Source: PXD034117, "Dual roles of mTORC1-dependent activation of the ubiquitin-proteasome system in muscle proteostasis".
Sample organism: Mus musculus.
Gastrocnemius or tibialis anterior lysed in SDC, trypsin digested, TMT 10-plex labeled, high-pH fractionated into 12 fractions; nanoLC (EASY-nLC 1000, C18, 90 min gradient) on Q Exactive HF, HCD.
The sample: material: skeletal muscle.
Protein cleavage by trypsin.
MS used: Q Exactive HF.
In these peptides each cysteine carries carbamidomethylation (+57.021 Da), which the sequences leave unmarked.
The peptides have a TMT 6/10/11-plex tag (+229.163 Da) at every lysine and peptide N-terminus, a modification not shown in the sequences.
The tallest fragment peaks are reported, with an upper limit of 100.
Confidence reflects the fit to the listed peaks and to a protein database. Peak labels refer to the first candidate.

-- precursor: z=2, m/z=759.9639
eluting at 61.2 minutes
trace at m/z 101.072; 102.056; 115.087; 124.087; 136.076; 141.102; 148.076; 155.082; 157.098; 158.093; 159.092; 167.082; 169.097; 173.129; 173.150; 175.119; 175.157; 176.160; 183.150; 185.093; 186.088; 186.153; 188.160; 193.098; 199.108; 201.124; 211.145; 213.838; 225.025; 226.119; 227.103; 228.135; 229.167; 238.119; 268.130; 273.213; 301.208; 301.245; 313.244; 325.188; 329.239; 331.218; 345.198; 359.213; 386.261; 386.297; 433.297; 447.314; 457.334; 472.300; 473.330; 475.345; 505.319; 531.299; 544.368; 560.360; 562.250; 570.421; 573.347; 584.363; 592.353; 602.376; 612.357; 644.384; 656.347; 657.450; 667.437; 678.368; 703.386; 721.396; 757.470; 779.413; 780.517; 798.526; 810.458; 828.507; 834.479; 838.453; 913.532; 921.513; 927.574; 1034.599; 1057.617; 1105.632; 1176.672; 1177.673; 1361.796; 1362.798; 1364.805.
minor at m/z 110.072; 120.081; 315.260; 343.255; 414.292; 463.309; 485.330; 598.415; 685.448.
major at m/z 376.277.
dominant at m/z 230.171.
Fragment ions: imm E 102.056; tag ion 230.171; a1 315.260; b1 343.255; y1 376.277; a2 386.297; b2 414.292; a3 457.334; y2 463.309; b3 485.330; a4 570.421; y3 592.353; b4 598.415; a5 657.450; b5-H2O 667.437; b5 685.448; y4-H2O 703.386; y4 721.396; b6-H2O 780.517; b6 798.526; y5 834.479; y6 921.513; b7 927.574; y7 1034.599; y8 1105.632; y9 1176.672; y9 13C 1177.673
Sequence: LAALSIEESK 0.99
Elemental formula: C62[13C]8H121N13[15N]2O21
Monoisotopic mass: 1517.9071 Da
Precursor mass error: +4.1 ppm
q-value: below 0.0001
Protein's organism: Mus musculus